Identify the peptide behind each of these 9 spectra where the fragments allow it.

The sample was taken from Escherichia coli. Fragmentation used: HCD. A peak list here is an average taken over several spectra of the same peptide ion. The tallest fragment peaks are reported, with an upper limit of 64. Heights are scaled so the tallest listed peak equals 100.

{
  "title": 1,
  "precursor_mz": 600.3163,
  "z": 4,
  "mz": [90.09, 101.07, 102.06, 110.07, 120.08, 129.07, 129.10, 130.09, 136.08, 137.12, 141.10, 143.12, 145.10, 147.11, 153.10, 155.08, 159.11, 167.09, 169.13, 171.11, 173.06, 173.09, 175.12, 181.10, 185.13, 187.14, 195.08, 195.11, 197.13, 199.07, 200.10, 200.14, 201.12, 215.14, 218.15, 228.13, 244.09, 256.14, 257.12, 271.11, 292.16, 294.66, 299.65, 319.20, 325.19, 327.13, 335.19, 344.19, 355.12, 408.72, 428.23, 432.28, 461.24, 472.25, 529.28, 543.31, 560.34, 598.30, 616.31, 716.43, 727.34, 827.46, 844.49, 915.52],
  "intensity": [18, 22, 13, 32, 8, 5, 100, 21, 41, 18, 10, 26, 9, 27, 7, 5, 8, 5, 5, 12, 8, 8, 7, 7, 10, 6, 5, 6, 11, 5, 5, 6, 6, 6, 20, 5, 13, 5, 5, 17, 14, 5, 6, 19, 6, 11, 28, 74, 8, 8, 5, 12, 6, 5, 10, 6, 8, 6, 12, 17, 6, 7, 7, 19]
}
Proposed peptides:
1. M(+15.99)PYKGSVENGAYK(+42.05)AQGVQLTAK: tentative, 45%
2. M(+15.99)PYK(+42.05)GSVENGAYKAQGVQLTAK: tentative, 40%
Too few site-determining ions to place the modification firmly.
Identified fragments (first sequence): immonium Q 101.07, immonium E 102.06, y1-H2O 129.10, y1-NH3 130.09, immonium Y 136.08, y1 147.11, b2-CH4SO 181.10, y2-H2O 200.14, y2-NH3 201.12, y2 218.15, internal AQG 257.12, y3 319.20, y4 432.28, b4-CH4SO 472.25, b5-CH4SO 529.28, y5-NH3 543.31, y5 560.34, b6-CH4SO 616.31, y7 716.43, y8-NH3 827.46, y8 844.49, y9 915.52

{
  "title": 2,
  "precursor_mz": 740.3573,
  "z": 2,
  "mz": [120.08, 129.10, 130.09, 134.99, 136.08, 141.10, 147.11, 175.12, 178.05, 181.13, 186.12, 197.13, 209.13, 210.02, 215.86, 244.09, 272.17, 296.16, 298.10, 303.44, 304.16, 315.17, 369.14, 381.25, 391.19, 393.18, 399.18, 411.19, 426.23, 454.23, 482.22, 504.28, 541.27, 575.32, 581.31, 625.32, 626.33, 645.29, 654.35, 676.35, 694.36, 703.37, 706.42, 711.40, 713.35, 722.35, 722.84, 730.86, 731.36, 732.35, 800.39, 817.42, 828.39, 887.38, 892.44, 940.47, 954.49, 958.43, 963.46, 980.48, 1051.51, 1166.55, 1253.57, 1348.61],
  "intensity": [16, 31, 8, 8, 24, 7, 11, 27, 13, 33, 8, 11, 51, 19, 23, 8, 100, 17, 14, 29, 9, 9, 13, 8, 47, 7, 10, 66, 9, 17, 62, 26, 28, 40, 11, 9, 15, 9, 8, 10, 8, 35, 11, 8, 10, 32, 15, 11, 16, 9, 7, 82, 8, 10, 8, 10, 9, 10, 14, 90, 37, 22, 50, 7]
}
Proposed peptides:
1. (+56.03)-IGSDAYNQALSER: confident, 99%
Mods: propionylation on the N-terminus
Bonds covered: 11 of 12
Order not shown by the fragments: I1-G2
Identified fragments: immonium Y 136.08, y1 175.12, b2-H2O 209.13, b3-H2O 296.16, y2 304.16, y3 391.19, b4-H2O 411.19, b5-H2O 482.22, y4 504.28, y5 575.32, b6-H2O 645.29, y6 703.37, prec-H2O++ 731.36, y7-NH3 800.39, y7 817.42, b9-H2O 958.43, y8-NH3 963.46, y8 980.48, y9 1051.51, y10 1166.55, y11 1253.57

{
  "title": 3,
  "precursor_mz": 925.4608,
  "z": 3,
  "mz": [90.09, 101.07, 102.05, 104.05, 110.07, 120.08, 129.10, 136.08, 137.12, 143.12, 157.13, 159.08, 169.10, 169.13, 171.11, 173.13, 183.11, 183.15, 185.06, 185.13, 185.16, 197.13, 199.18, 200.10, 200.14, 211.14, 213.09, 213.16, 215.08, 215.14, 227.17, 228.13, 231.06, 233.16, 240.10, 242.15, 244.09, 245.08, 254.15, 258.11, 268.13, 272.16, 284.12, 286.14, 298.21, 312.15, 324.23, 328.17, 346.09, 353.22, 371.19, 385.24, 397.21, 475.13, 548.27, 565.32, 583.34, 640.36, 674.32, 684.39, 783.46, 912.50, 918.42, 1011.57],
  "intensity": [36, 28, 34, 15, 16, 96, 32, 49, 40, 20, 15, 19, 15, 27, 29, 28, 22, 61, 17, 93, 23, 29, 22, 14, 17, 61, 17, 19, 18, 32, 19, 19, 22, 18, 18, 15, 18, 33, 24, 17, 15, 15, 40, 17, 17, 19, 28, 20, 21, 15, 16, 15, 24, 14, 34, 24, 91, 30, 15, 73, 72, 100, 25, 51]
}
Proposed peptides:
1. MTLEQALEFIDDDELVEVTPTSIR(+10.01): fairly confident, 90%
Mods: a heavy SILAC label on R24
Bonds covered: 9 of 23
Order not shown by the fragments: M1-A6, L7-L15, P20-T21
Identified fragments: immonium Q 101.07, immonium E 102.05, immonium M 104.05, immonium F 120.08, y1 185.13, b2-H2O 215.08, internal PTS-H2O 268.13, internal PTS 286.14, y2 298.21, b3-H2O 328.17, internal DDD 346.09, internal LEQ 371.19, y3 385.24, internal DDDE 475.13, y5 583.34, b6 674.32, y6 684.39, y7 783.46, y8 912.50, y9 1011.57

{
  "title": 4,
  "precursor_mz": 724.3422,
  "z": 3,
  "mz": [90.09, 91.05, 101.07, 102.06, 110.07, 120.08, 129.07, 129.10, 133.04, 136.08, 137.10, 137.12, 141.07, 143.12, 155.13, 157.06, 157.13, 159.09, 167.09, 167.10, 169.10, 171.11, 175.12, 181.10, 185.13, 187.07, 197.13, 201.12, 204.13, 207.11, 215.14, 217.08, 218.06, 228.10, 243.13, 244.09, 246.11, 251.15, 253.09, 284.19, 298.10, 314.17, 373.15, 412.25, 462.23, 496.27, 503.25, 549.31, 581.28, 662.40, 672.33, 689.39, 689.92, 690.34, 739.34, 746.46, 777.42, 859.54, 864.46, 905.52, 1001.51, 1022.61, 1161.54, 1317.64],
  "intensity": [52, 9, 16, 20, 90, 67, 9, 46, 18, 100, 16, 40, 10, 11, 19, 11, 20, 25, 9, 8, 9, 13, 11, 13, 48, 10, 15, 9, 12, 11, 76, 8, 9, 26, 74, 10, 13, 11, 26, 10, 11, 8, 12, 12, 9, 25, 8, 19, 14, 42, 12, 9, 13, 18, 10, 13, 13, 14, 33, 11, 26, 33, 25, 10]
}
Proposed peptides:
1. IEIAY(+57.02)C(+57.02)GVC(+57.02)HSDLHQVR(+57.02): tentative, 40%
2. IEIAY(+57.02)C(+57.02)GVC(+57.02)HSDIHQVR(+57.02): doubtful, 20%
Identified fragments (first sequence): immonium Q 101.07, immonium E 102.06, immonium H 110.07, immonium C(cam) 133.04, immonium Y 136.08, a2 215.14, b2 243.13, y2-NH3 314.17

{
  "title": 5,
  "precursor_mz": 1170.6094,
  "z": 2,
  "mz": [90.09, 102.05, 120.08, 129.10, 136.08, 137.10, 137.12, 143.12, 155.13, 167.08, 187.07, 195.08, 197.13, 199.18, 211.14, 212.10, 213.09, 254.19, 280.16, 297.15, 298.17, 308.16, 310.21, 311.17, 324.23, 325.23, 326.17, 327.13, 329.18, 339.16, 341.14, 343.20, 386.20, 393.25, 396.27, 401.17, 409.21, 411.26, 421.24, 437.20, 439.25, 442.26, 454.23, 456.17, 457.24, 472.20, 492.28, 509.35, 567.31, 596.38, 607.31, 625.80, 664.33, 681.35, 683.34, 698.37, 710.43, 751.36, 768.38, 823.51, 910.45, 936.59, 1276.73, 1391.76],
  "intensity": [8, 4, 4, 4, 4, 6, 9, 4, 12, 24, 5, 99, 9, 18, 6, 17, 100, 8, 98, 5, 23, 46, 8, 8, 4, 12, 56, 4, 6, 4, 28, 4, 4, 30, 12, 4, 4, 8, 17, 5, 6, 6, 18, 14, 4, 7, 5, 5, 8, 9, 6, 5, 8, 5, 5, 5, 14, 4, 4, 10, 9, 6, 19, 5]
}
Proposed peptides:
1. (+57.02)-EMLIADGIDPNE(+57.02)LLNSLAAVK: doubtful, 15%
2. (+57.02)-EMLIAD(+57.02)GIDPNELLNSLAAVK: doubtful, 15%
3. (+57.02)-EMLIADGID(+57.02)PNELLNSLAAVK: doubtful, 15%
4. (+57.02)-EM(+57.02)LIADGIDPNELLNSLAAVK: doubtful, 10%
Too few site-determining ions to place the modification firmly.
Identified fragments (first sequence): immonium E 102.05, y1-H2O 129.10, b1 187.07

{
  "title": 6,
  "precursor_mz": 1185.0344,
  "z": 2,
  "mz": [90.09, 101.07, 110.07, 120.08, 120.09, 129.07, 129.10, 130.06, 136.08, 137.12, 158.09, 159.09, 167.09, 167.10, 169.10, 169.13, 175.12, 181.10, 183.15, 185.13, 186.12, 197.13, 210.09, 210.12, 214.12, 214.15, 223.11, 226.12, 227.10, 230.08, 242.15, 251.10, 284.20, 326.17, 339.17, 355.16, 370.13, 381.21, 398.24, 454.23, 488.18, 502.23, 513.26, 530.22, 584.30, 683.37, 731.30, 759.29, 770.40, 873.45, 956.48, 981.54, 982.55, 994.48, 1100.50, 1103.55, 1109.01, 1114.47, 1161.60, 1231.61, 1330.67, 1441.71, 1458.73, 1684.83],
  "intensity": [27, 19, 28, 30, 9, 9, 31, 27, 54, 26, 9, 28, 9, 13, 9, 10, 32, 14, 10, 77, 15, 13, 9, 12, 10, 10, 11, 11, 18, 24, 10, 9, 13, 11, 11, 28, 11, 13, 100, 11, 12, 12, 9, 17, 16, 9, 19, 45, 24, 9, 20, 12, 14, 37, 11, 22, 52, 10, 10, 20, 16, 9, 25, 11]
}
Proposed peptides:
1. NDYGM(+57.02)PEQVQFWSVADNVR(+57.02): tentative, 50%
2. NDYGMPEQVQFWSVAD(+57.02)NVR(+57.02): doubtful, 5%
Too few site-determining ions to place the modification firmly.
Identified fragments (first sequence): immonium Q 101.07, immonium F 120.08, immonium Y 136.08, immonium W 159.09, b2 230.08

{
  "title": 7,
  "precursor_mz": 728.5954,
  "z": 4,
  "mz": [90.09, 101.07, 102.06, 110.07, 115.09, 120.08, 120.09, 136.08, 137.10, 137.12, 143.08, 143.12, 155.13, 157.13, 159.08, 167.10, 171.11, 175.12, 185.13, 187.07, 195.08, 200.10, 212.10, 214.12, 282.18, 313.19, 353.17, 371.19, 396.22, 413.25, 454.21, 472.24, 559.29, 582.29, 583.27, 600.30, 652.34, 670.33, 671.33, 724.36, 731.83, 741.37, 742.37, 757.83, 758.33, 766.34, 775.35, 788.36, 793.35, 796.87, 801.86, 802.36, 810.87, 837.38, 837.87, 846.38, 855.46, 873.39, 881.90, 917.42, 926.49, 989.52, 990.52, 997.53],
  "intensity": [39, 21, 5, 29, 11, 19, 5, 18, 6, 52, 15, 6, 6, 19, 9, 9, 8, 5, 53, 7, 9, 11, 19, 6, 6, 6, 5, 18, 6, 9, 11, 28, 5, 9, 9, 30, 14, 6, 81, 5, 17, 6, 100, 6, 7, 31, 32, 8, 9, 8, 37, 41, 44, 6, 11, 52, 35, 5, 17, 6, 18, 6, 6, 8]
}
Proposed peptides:
1. LAQMQQLSHQDDDS(+57.02)AAAAALAAQTGER(+57.02): tentative, 60%
Identified fragments: immonium Q 101.07, immonium E 102.06, immonium H 110.07, a2 157.13, b2 185.13, b3 313.19, prec-NH3++++ 724.36

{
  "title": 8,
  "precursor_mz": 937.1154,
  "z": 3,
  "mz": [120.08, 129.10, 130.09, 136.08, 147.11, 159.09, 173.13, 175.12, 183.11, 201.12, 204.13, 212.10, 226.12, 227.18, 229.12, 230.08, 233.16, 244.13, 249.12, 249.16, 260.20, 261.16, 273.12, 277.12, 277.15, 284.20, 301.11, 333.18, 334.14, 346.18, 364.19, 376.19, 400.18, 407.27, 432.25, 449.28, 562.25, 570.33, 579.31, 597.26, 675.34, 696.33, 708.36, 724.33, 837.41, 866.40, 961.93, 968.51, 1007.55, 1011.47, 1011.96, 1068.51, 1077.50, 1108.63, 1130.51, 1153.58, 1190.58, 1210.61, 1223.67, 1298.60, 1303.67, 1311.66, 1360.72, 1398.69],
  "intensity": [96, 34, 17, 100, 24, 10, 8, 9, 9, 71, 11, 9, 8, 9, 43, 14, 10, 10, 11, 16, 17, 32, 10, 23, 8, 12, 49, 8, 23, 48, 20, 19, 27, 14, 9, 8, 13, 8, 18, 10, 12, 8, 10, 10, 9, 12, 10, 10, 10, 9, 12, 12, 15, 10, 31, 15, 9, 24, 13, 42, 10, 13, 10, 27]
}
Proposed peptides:
1. DLFEGLLVSDLDGHPAPGVAES(+27.99)WDNK: fairly confident, 90%
Mods: formylation on S22
Bonds covered: 10 of 25
Order not shown by the fragments: D1-L2, E4-G5, S9-H14, P15-A16, P17-D24
Identified fragments: immonium F 120.08, y1-H2O 129.10, y1-NH3 130.09, y1 147.11, immonium W 159.09, a2 201.12, internal APG 226.12, b2 229.12, y2-NH3 244.13, y2 261.16, y4-NH3++ 273.12, internal GLL 284.20, internal FEG 334.14, b3 376.19, b5 562.25, b6 675.34, y18++ 961.93, y19++ 1011.47, y19++ M+1 1011.96, y10 1130.51, y12 1298.60

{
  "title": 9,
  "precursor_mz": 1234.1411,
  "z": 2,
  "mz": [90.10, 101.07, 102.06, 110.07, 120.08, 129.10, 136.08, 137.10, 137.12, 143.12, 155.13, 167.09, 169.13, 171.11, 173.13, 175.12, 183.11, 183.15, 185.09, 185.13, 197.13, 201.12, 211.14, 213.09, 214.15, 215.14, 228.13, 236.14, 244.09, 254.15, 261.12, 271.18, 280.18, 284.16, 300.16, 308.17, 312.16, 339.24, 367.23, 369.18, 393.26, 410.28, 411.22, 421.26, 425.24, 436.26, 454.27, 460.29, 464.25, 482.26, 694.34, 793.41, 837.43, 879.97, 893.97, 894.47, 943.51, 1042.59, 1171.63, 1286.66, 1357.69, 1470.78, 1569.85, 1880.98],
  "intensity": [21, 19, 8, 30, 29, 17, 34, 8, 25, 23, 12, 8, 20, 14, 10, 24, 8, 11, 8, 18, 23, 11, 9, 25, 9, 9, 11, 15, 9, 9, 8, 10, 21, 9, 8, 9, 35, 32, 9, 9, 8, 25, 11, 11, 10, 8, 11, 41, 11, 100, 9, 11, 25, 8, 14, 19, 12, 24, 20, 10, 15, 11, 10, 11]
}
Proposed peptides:
1. GLM(+57.02)LDPDVVIADEPVSALDVSVR: tentative, 60%
2. GLMLD(+57.02)PDVVIADEPVSALDVSVR: doubtful, 15%
3. (+57.02)-GLMLDPDVVIADEPVSALDVSVR: doubtful, 10%
Too few site-determining ions to place the modification firmly.
Identified fragments (first sequence): immonium E 102.06, a2 143.12, b2 171.11, y1 175.12, internal PVS 284.16, internal IAD 300.16, internal PDV 312.16, internal PDVV 411.22, y4 460.29, y10 1042.59, y11 1171.63, y12 1286.66, y13 1357.69, y14 1470.78, y15 1569.85, y18 1880.98